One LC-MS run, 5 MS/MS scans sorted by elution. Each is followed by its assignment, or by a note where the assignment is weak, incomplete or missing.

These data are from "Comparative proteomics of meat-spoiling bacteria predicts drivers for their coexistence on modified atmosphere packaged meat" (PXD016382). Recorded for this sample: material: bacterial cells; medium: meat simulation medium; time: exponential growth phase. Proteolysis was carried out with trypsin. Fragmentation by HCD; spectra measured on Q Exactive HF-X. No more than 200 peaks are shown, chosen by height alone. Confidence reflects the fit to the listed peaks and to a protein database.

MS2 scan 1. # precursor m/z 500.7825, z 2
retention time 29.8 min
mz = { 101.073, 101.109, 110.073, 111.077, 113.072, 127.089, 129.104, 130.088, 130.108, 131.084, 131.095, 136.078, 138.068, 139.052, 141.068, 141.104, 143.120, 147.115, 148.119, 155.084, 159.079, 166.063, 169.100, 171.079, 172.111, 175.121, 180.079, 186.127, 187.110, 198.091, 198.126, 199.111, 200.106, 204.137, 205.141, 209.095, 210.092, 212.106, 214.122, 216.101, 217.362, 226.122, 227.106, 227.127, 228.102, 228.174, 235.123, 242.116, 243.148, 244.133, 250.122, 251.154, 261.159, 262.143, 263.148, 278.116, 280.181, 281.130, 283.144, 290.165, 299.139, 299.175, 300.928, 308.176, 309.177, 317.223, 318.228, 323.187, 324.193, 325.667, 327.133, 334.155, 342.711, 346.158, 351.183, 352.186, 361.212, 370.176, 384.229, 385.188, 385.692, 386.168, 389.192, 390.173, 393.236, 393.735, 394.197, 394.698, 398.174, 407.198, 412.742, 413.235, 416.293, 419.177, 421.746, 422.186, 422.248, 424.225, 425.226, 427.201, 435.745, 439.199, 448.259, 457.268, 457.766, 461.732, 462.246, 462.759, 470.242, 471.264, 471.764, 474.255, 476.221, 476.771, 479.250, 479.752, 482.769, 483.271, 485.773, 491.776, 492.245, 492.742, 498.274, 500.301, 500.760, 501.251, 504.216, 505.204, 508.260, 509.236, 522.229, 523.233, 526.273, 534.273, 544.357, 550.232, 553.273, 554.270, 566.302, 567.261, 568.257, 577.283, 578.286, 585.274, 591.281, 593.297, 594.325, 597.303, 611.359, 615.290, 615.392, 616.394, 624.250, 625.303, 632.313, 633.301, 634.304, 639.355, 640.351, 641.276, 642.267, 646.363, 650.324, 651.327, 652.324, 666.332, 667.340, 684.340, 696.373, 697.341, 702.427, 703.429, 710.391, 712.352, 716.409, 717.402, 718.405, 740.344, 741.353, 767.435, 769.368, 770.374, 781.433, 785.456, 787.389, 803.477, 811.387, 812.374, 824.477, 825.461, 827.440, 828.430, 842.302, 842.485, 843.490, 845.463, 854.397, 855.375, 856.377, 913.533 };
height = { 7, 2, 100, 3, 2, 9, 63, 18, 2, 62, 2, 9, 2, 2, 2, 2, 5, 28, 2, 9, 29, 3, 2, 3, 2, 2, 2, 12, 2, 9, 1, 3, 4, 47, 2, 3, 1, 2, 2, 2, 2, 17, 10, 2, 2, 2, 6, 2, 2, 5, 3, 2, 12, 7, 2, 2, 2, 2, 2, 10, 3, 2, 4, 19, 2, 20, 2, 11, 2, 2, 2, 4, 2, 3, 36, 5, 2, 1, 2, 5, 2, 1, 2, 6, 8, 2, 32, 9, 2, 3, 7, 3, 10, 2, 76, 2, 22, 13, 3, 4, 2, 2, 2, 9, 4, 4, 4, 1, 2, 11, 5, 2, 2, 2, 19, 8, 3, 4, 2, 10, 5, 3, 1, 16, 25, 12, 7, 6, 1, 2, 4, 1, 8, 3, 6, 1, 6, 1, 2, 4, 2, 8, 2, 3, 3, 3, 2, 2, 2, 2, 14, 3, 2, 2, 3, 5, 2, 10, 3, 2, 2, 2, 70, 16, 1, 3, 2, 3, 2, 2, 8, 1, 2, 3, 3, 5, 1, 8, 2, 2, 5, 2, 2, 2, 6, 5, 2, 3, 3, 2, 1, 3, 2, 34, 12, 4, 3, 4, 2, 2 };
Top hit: SAGT[Dehydrated]SAQVLGK
How sure: moderate
Peak identities: 101.073 = immonium Q, 101.109 = immonium K, 129.104 = y1-H2O, 130.088 = y1-NH3, 130.108 = y1-H2O 13C, 131.084 = a2, 141.068 = b2-H2O, 147.115 = y1, 148.119 = y1 13C, 159.079 = b2, 186.127 = y2-H2O, 187.110 = y2-NH3, 198.091 = b3-H2O, 204.137 = y2, 205.141 = y2 13C, 210.092 = internal GT[Dehydrated]S-H2O, 212.106 = internal AGT[Dehydrated], 216.101 = b3, 228.102 = internal GT[Dehydrated]S, 242.116 = internal T[Dehydrated]SA, 281.130 = b4-H2O, 299.139 = b4, 299.175 = internal AQV, 317.223 = y3, 318.228 = y3 13C, 342.711 = y7-H2O^2+, 370.176 = internal T[Dehydrated]SAQ, 384.229 = y8-H2O^2+, 386.168 = b5, 393.236 = y8^2+, 393.735 = y8^2+ 13C, 412.742 = y9-H2O^2+, 413.235 = y9-NH3^2+, 416.293 = y4, 421.746 = y9^2+, 422.248 = y9^2+ 13C, 439.199 = b6-H2O, 448.259 = y10-H2O^2+, 457.268 = y10^2+, 457.766 = y10^2+ 13C, 491.776 = p-H2O^2+, 544.357 = y5, 567.261 = b7-H2O, 585.274 = b7, 615.392 = y6, 616.394 = y6 13C, 666.332 = b8-H2O, 667.340 = b8-H2O 13C, 684.340 = b8, 702.427 = y7, 703.429 = y7 13C, 785.456 = y8, 824.477 = y9-H2O, 825.461 = y9-NH3, 842.485 = y9, 843.490 = y9 13C

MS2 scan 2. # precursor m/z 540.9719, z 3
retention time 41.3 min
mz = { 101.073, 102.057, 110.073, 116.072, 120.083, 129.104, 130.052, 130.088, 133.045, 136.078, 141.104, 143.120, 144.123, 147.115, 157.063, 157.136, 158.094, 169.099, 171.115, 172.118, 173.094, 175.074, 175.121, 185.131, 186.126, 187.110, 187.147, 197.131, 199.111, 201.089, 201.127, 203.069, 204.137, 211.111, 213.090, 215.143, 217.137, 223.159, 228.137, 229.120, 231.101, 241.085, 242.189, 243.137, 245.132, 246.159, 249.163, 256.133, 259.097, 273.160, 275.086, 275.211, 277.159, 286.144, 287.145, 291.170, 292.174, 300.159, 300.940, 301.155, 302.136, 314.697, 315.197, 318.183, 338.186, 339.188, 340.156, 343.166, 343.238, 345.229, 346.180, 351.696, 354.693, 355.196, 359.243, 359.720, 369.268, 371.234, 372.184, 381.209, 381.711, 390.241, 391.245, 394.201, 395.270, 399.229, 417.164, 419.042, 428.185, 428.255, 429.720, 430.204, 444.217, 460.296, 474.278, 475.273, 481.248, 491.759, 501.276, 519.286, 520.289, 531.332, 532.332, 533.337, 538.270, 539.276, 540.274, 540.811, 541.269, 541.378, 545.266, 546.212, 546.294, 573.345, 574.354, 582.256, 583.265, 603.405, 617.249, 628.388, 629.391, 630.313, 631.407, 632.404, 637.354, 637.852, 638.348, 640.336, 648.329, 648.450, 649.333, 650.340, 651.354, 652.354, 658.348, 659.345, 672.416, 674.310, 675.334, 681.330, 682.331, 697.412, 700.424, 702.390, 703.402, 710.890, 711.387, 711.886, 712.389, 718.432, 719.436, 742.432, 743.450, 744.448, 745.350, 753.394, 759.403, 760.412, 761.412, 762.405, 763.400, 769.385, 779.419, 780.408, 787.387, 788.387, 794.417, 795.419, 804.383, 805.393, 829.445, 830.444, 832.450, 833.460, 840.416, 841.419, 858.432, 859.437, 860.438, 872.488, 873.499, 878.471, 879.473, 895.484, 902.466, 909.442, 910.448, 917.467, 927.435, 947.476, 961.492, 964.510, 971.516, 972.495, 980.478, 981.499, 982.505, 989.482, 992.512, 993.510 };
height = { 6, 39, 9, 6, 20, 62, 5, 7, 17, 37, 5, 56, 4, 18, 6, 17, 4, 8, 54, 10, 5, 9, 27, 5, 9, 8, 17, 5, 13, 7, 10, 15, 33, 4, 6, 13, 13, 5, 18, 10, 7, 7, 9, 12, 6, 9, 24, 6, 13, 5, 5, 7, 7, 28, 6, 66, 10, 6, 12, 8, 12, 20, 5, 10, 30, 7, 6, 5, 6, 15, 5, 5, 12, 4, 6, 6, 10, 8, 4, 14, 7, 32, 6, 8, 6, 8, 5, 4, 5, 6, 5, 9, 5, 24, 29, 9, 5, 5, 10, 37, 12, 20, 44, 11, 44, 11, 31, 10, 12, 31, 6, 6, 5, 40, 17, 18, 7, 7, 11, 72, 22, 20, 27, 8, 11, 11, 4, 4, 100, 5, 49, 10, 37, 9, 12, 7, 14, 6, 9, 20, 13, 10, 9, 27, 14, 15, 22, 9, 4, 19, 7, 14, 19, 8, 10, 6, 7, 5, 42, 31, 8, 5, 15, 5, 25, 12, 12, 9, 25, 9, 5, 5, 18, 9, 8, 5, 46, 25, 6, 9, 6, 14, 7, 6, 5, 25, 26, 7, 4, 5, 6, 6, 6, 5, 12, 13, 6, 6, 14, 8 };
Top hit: RIVYVSC[Carbamidomethyl]NPATLAR with an M+1 precursor
How sure: very high
Calculated monoisotopic mass: 1618.8613 Da; Backbone bonds with an ion: 11 of 13
Peak identities: 133.045 = immonium C(cam), 136.078 = immonium Y, 158.094 = y1-NH3, 175.121 = y1, 246.159 = y2, 314.697 = y6^2+, 315.197 = y6^2+ 13C, 359.243 = y3, 359.720 = b6^2+, 369.268 = b3, 460.296 = y4, 531.332 = y5, 532.332 = b4, 533.337 = b4 13C, 603.405 = a5, 628.388 = y6, 629.391 = y6 13C, 631.407 = b5, 700.424 = b6-H2O, 718.432 = b6, 719.436 = b6 13C, 742.432 = y7, 878.471 = b7, 879.473 = b7 13C, 902.466 = y8, 992.512 = b8, 993.510 = b8 13C

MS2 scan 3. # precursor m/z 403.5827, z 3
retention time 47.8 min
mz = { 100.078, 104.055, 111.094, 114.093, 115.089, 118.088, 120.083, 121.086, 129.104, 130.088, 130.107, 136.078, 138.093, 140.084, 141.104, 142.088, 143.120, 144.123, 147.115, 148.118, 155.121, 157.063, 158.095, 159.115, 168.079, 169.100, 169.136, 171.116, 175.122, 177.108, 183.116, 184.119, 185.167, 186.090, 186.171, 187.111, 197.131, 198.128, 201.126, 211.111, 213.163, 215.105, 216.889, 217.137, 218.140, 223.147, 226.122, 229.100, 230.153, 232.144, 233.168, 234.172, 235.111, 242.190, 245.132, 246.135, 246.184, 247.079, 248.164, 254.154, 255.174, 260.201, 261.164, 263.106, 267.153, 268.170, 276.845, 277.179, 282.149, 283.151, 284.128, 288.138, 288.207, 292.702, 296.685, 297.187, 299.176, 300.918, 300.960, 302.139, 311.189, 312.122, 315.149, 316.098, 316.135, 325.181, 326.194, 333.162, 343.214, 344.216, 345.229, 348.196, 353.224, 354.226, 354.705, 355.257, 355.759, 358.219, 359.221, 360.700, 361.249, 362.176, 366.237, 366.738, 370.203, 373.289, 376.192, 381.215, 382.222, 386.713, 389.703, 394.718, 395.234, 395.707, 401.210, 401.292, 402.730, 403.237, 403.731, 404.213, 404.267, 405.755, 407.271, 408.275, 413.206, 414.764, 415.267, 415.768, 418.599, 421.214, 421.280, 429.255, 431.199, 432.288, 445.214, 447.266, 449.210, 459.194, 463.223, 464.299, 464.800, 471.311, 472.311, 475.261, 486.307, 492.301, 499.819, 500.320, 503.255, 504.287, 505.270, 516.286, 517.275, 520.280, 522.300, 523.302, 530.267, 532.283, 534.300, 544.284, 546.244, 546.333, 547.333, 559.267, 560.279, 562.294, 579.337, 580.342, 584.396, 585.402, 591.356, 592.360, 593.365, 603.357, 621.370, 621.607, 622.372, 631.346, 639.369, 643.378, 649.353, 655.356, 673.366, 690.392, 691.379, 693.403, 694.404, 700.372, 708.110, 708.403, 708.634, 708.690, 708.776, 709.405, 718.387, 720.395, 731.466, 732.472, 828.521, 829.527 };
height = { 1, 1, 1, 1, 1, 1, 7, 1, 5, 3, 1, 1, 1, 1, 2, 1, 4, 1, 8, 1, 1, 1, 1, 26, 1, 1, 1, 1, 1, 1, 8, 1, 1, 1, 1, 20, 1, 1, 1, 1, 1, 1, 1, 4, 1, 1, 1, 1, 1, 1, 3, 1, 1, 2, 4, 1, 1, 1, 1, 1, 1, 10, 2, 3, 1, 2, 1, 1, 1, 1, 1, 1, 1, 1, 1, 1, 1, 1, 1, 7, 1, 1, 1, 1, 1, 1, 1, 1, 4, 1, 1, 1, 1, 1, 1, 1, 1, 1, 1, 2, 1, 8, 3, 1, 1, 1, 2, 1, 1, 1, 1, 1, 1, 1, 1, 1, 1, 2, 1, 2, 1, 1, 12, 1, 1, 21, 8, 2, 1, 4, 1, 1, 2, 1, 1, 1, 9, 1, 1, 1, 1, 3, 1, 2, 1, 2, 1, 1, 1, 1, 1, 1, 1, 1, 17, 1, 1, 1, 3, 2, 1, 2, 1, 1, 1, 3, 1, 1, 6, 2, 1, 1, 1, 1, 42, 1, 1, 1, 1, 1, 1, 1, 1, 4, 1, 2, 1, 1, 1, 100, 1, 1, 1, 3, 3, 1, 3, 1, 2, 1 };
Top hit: [Glu->pyro-Glu]-EVAVPFLKPAR
How sure: very low
Peak identities: 120.083 = immonium F, 121.086 = immonium F 13C, 158.095 = y1-NH3, 175.122 = y1, 183.116 = a2, 184.119 = a2 13C, 211.111 = b2, 254.154 = a3, 282.149 = b3, 283.151 = b3 13C, 292.702 = y5^2+, 343.214 = y3, 344.216 = y3 13C, 353.224 = a4, 354.226 = a4 13C, 366.237 = y6^2+, 366.738 = y6^2+ 13C, 381.215 = b4, 382.222 = b4 13C, 414.764 = y7^2+, 415.267 = y7^2+ 13C, 415.768 = y7^2+ 13C2, 464.299 = y8^2+, 464.800 = y8^2+ 13C, 471.311 = y4, 472.311 = y4 13C, 499.819 = y9^2+, 500.320 = y9^2+ 13C, 584.396 = y5, 585.402 = y5 13C, 731.466 = y6, 732.472 = y6 13C, 828.521 = y7, 829.527 = y7 13C

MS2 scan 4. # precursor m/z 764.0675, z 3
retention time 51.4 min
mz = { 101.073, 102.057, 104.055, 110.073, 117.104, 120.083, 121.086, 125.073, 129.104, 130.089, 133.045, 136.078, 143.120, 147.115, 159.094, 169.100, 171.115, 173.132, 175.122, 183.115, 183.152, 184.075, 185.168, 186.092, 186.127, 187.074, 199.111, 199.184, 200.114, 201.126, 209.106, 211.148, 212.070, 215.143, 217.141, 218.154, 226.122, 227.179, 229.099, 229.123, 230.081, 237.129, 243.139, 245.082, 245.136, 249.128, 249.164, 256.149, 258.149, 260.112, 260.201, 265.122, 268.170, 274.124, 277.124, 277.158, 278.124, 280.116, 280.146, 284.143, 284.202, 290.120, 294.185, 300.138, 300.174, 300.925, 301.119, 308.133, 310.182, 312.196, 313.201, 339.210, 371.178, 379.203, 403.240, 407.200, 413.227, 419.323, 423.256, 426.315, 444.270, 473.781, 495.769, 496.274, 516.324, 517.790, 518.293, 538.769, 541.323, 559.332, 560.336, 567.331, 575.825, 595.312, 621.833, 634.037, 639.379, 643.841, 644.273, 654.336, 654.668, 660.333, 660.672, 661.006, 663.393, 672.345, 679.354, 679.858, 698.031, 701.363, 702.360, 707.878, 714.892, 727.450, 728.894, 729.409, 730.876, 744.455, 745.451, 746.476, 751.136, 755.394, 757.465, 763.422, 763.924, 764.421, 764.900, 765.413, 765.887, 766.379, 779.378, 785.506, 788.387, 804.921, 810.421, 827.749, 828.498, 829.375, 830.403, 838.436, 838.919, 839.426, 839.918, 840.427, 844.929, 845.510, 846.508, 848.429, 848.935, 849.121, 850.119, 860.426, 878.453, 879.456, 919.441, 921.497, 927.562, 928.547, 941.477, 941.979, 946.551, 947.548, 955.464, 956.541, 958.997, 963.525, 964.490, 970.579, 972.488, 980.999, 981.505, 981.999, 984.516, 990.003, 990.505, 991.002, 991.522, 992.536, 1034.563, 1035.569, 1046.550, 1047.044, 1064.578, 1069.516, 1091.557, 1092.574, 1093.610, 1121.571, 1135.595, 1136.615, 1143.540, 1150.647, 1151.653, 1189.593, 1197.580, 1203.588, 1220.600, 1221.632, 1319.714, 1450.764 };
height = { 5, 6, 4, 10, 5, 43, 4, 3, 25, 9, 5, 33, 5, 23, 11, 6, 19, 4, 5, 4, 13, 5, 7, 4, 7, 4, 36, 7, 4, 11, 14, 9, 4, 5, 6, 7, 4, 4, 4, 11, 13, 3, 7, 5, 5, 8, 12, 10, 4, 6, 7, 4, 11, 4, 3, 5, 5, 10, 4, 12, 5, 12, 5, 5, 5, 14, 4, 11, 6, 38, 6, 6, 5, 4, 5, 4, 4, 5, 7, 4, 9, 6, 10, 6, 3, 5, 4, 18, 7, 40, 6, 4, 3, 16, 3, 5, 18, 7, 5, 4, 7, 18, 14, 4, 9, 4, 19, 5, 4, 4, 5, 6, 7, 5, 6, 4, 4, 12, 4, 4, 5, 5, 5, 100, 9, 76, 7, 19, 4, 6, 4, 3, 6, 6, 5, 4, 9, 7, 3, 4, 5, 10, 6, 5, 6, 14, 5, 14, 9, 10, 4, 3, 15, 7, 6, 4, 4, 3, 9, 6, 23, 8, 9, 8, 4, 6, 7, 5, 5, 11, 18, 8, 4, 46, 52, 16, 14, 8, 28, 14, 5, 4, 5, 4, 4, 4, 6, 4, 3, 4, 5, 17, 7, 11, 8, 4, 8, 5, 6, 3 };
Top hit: TPIPWSSADNAGFTTGKPW[Oxidation]LK
How sure: moderate
Peak identities: 120.083 = immonium F, 121.086 = immonium F 13C, 129.104 = y1-H2O, 130.089 = y1-NH3, 147.115 = y1, 159.094 = immonium W, 171.115 = a2, 199.111 = b2, 200.114 = b2 13C, 260.201 = y2, 284.202 = a3, 294.185 = b3-H2O, 301.119 = internal ADN, 312.196 = b3, 313.201 = b3 13C, 371.178 = internal PWS, 407.200 = internal GFTT, 413.227 = internal PW[Oxidation]L, 423.256 = y7^2+, 444.270 = y3-H2O, 473.781 = y8^2+, 541.323 = y4-H2O, 559.332 = y4, 560.336 = y4 13C, 575.825 = y10^2+, 644.273 = internal PWSSAD, 660.333 = y18^3+, 660.672 = y18^3+ 13C, 661.006 = y18^3+ 13C2, 698.031 = y19^3+, 744.455 = y6, 804.921 = y15^2+, 839.426 = y16-H2O^2+, 839.918 = y16-NH3^2+, 840.427 = y16-NH3^2+ 13C, 845.510 = y7, 846.508 = y7 13C, 848.429 = y16^2+, 848.935 = y16^2+ 13C, 928.547 = y8-H2O, 941.477 = y17^2+, 941.979 = y17^2+ 13C, 946.551 = y8, 947.548 = y8 13C, 955.464 = b9, 980.999 = y18-H2O^2+, 981.505 = y18-H2O^2+ 13C, 981.999 = y18-H2O^2+ 13C2, 990.003 = y18^2+, 990.505 = y18^2+ 13C, 991.002 = y18^2+ 13C2, 1046.550 = y19^2+, 1047.044 = y19^2+ 13C, 1069.516 = b10, 1093.610 = y9, 1150.647 = y10, 1151.653 = y10 13C, 1197.580 = b12, 1450.764 = y13

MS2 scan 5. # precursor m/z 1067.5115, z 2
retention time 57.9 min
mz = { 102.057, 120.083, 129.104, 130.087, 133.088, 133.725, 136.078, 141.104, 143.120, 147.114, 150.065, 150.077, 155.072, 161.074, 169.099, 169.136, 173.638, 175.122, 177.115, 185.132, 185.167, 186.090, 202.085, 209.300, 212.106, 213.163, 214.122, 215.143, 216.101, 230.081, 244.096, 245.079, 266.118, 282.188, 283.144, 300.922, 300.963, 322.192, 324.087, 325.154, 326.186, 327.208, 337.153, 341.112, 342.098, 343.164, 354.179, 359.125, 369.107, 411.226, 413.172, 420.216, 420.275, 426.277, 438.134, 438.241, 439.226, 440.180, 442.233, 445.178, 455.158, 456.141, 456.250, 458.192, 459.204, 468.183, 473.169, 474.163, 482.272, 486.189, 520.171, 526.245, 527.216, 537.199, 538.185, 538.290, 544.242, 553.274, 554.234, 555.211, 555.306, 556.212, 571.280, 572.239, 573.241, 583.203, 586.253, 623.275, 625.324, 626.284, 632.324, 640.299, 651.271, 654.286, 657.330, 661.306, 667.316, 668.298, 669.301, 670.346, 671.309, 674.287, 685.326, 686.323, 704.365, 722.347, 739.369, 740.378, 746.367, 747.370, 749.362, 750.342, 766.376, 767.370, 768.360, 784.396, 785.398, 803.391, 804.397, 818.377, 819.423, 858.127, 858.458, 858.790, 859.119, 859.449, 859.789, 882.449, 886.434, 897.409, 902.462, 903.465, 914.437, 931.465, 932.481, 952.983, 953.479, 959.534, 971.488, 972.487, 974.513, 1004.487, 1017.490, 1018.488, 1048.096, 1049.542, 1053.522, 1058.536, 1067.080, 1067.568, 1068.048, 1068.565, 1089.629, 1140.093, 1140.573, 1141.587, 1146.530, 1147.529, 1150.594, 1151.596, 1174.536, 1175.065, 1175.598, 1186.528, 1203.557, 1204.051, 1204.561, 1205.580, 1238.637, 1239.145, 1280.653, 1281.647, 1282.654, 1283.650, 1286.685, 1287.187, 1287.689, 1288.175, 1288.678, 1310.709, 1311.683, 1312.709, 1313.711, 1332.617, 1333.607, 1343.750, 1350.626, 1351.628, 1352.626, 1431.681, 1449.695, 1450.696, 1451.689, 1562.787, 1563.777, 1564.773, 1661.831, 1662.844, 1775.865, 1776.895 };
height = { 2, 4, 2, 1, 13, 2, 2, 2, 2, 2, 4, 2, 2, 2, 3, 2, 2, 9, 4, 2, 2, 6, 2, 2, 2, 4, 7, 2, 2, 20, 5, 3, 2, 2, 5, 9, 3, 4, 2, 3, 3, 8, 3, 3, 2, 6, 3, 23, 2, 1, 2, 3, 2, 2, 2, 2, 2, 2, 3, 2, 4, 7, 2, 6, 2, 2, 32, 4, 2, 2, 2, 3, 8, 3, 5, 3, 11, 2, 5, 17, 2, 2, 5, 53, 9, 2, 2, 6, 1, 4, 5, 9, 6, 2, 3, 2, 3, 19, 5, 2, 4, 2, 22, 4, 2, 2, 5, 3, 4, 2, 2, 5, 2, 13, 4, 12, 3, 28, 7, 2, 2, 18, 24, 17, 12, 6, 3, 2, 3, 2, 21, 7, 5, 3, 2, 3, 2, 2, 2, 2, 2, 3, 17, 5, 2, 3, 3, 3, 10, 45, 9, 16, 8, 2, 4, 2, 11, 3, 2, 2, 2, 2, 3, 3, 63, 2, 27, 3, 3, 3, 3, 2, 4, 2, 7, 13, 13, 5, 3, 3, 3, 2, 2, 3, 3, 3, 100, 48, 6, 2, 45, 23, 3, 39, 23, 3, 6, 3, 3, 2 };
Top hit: NDENVLVFGEDVGNN[Ammonia-loss]GGVFR
How sure: low
Close rivals: NDENVLVFGEDVGN[Ammonia-loss]NGGVFR (very low)
Peak identities for the first candidate: 102.057 = immonium E, 120.083 = immonium F, 175.122 = y1, 185.167 = internal VL-CO, 202.085 = a2, 213.163 = internal VL, 214.122 = internal NV, 216.101 = internal EN-CO, 230.081 = b2, 244.096 = internal EN, 245.079 = internal DE, 322.192 = y2, 325.154 = internal ENV-H2O, 327.208 = internal NVL, 341.112 = b3-H2O, 342.098 = b3-NH3, 343.164 = internal ENV, 359.125 = b3, 426.277 = internal NVLV, 445.178 = a4, 455.158 = b4-H2O, 456.141 = b4-NH3, 456.250 = internal ENVL, 458.192 = internal DENV, 473.169 = b4, 544.242 = a5, 554.234 = b5-H2O, 555.211 = b5-NH3, 556.212 = b5-NH3 13C, 572.239 = b5, 573.241 = b5 13C, 632.324 = y6, 657.330 = a6, 667.316 = b6-H2O, 668.298 = b6-NH3, 669.301 = b6-NH3 13C, 685.326 = b6, 746.367 = y7, 747.370 = y7 13C, 767.370 = b7-NH3, 784.396 = b7, 785.398 = b7 13C, 803.391 = y8, 804.397 = y8 13C, 902.462 = y9, 903.465 = a8, 914.437 = b8-NH3, 931.465 = b8, 1017.490 = y10, 1018.488 = y10 13C, 1146.530 = y11, 1147.529 = y11 13C, 1186.528 = y12-NH3, 1203.557 = y12, 1204.561 = y12 13C, 1332.617 = y13-H2O, 1350.626 = y13, 1351.628 = y13 13C, 1352.626 = y13 13C2, 1431.681 = y14-H2O, 1449.695 = y14, 1450.696 = y14 13C, 1451.689 = y14 13C2, 1562.787 = y15, 1563.777 = y15 13C, 1564.773 = y15 13C2